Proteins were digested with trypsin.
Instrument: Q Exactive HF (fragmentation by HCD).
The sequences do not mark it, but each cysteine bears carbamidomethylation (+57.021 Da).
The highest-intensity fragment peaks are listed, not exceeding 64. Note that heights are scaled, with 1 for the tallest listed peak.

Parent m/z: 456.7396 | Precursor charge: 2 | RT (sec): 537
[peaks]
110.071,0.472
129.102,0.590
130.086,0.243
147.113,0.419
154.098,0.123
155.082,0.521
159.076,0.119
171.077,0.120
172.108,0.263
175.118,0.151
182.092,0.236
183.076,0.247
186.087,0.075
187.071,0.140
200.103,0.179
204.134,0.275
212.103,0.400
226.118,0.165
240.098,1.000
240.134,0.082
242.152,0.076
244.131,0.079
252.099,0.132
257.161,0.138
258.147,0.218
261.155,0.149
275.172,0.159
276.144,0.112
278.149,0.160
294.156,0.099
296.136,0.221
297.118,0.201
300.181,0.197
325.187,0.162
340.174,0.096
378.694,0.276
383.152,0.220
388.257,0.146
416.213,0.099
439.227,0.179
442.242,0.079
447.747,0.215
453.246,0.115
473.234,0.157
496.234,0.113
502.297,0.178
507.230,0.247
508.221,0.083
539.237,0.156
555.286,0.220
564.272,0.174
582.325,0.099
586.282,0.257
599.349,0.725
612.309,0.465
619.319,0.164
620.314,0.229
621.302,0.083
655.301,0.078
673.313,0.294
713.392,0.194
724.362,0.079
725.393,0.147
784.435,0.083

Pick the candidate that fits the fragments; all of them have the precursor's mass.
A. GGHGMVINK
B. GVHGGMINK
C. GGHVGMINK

Chosen: B (GVHGGMINK). Matching b and y ions: 3 for A, 6 for B and 3 for C.

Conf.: 0.99
Interpreted peaks:
ion	m/z
Imm-H	110.071
a2	129.102
y1-NH3	130.086
y1	147.113
y2-NH3	244.131
y2	261.155
b3-H2O	276.144
b3	294.156
y7 2+	378.694
internal HGGM	383.152
b6	539.237
y6	619.319